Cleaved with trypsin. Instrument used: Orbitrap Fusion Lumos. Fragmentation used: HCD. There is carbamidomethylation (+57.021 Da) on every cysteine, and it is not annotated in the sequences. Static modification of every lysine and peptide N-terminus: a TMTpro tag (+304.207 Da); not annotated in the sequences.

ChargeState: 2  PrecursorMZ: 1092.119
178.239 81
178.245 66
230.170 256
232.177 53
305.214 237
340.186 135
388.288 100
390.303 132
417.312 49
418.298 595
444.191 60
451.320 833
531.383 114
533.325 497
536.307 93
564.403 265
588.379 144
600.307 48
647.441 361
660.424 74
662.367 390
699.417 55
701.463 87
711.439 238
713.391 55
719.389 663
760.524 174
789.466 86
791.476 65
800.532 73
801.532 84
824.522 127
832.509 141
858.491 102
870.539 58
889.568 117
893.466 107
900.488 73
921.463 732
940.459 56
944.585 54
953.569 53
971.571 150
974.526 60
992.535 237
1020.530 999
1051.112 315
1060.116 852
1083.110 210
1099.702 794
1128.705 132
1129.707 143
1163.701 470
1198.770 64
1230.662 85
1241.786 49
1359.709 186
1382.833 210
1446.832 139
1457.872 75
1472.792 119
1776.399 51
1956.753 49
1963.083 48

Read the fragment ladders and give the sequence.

Precursor neutral mass is 2182.223 Da (m/z 1092.119, charge state 2+).

y series, C-terminal end first, starting from the mass of water plus a proton (19.018):
y1 451.320: +432.302 = K(+304.21)
y2 564.403: +113.083 = L/I
y3 711.439: +147.036 = M(+15.99)
y4 824.522: +113.083 = L/I
y5 953.569: +129.047 = E
y7 1163.701: +210.132 = a gap, perhaps L/I + P
Intact peptide (MH+) less the final y ion: 1019.53 = unidentified residues

b series, N-terminal end first, starting from the mass of a proton (1.007):
b1 418.298: +417.291 = L/I with the terminal +304.21
b2 533.325: +115.027 = D
b3 662.367: +129.042 = E
b4 719.389: +57.022 = G
b? 921.463: +202.074 = a gap, perhaps A + M, or D + S
b? 1020.530: +99.067 = V
b? 1230.662: +210.132 = a gap, perhaps L/I + P
b? 1359.709: +129.047 = E
b? 1472.792: +113.083 = L/I
Subtracting water and the last b ion from MH+: 692.43 = unidentified residues

Combined: LDEG<202.074>V<210.132>ELM[Oxidation]LK. These steps give only the mass of each gap. Leu and Ile weigh the same, so both are written L.

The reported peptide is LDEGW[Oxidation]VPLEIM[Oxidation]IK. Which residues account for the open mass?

202.074 Da is W[Oxidation], whose residues add up to 202.074.
210.132 Da is PL, whose residues add up to 210.137.
The whole peptide comes to 2182.220 Da, against 2182.223 measured.

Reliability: 90%
Peak annotations: tag ion (305.214); PLE internal (340.186); a1 (390.303); b1 (418.298); y1 (451.320); b2 (533.325); y2 (564.403); PLEIM[Oxidation] internal (600.307); y3-CH4SO (647.441); b3 (662.367); y3 (711.439); PLEIM[Oxidation]I internal (713.391); b4 (719.389); y4-CH4SO (760.524); y4 (824.522); y5-CH4SO (889.568); a5 (893.466); b5 (921.463); y5 (953.569); a6 (992.535); b6 (1020.530); prec-CH4SO²⁺ (1060.116); prec-H2O²⁺ (1083.110); y7-CH4SO (1099.702); y7 (1163.701); y8-CH4SO (1198.770); b8 (1230.662); b9 (1359.709); y9-H2O (1446.832); y10-CH4SO (1457.872); b10 (1472.792)